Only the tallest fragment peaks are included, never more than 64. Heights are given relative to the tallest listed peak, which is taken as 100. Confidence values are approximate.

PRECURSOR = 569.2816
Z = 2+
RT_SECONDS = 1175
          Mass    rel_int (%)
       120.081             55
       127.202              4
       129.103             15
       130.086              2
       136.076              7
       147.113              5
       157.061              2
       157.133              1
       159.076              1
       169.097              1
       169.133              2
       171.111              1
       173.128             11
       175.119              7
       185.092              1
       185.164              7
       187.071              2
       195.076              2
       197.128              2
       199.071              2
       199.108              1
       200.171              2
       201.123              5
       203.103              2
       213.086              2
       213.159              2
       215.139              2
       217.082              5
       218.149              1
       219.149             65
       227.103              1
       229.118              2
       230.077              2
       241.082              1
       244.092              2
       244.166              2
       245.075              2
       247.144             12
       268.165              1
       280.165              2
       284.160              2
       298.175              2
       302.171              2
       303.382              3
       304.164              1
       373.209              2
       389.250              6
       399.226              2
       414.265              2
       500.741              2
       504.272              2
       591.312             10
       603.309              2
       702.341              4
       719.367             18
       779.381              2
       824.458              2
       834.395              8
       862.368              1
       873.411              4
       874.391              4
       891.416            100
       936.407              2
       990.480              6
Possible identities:
#1 FVGDQSDTLR [99%]
Error: +2.1 ppm
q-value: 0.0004
Precursor neutral mass: 1136.549 Da
Order not fixed by the main ion series: T8-L9
Fragment assignments:
imm. F: 120.08
y1: 175.12
int. TL-H2O: 197.13
int. DT-H2O: 199.07
int. TL: 215.14
int. DT: 217.08
a2: 219.15
int. DQ: 244.09
b2: 247.14
b3: 304.16
y3: 389.25
y4: 504.27
y5: 591.31
y6-NH3: 702.34
y6: 719.37
y7: 834.40
y8-H2O: 873.41
y8-NH3: 874.39
y8: 891.42
y9: 990.48

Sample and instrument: The protease used was trypsin. Fragmentation by HCD.